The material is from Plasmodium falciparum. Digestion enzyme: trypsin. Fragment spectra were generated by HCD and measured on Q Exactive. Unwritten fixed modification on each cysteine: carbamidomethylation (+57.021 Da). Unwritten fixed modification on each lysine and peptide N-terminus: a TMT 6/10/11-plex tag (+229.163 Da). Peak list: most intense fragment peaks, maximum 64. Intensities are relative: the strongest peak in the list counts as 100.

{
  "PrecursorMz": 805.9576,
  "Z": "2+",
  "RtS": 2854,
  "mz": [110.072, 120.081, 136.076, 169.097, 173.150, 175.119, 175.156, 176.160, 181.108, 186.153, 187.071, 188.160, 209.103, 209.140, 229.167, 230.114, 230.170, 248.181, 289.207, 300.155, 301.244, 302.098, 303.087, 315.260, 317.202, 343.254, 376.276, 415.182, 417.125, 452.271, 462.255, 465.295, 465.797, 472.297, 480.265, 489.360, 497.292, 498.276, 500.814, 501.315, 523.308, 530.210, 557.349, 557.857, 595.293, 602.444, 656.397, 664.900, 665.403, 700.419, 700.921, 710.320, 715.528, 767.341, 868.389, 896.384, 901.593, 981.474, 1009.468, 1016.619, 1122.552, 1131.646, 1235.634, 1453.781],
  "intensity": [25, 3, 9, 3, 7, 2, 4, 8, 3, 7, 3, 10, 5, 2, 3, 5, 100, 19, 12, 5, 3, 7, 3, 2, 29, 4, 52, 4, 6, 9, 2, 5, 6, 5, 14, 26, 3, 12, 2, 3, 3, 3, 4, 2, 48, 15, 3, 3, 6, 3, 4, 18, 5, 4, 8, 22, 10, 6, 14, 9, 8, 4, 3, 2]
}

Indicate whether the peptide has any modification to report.
Yes, namely deamidation on N3.

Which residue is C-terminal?
Residue: lysine (K).

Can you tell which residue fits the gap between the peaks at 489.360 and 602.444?
Gap: 113.084 | Match: leucine or isoleucine (L/I) | Residue mass: 113.084

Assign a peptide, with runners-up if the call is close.
SYN(+0.98)DGEIIIK
Confidence: confident

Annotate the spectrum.
230.170 is tag ion; 376.276 is y1+; 595.293 is b3+; 317.202 is b1+; 489.360 is y2+; 896.384 is b6+; 710.320 is b4+; 602.444 is y3+; 1009.468 is b7+; 480.265 is b2+; 289.207 is a1+; 901.593 is y6+; 452.271 is a2+; 136.076 is Imm-Y; 1016.619 is y7+; 868.389 is a6+; 1122.552 is b8+; 302.098 is internal DGE; 981.474 is a7+; 417.125 is internal N(+0.98)DGE; 715.528 is y4+; 300.155 is internal GEI; 415.182 is internal DGEI; 1131.646 is y8+; 767.341 is b5+; 187.071 is internal GE; 1235.634 is b9+; 462.255 is b2-H2O+

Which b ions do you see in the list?
b1, b2, b3, b4, b5, b6, b7, b8 and b9.

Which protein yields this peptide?
Putative cAMP-dependent protein kinase regulatory subunit (pkar, Q8T323), residues 332 to 341.

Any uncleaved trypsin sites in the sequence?
None.

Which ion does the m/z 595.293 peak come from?
That peak, m/z 595.293, is b3+: the first 3 residues (SYN), charge 1+.